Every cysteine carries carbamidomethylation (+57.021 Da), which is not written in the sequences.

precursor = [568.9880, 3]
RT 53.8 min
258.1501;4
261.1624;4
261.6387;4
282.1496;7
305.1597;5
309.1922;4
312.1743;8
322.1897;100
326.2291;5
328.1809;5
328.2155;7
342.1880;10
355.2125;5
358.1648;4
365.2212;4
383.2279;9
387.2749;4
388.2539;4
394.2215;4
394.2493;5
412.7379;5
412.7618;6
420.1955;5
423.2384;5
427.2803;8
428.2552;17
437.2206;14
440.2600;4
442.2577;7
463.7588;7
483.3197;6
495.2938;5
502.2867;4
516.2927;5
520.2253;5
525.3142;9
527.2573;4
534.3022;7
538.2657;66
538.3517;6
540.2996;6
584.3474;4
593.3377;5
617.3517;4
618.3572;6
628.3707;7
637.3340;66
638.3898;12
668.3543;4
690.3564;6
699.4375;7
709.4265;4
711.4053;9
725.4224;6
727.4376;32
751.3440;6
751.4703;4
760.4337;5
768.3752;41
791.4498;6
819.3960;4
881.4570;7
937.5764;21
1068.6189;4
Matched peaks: 322.1897 -> y(2) | 637.3340 -> y(5) | 538.2657 -> y(4) | 768.3752 -> y(6) | 727.4376 -> b(7) | 937.5764 -> b(9) | 428.2552 -> internal LKEG | 437.2206 -> y(3) | 342.1880 -> internal PLM | 881.4570 -> y(7) | 751.3440 -> y(6)-NH3 | 305.1597 -> y(2)-NH3 | 1068.6189 -> b(10) | 709.4265 -> b(7)-H2O | 584.3474 -> b(11)^2
Assignment: VSLKEGLPLMVTDFR
Estimated probability: 0.99
Close rivals: none found
Modifications: none | Chemical formula: C77H129N19O22S | Share of listed intensity explained: 59% | Bonds covered: 7 of 14 | Residues the ladder does not order: V1-L7, F14-R15

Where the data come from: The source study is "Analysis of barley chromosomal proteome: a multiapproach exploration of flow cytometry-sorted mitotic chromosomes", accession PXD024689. The sample material stems from Hordeum vulgare. Conditions of this sample: strain: Morex. The protease here was trypsin. Spectra from maXis.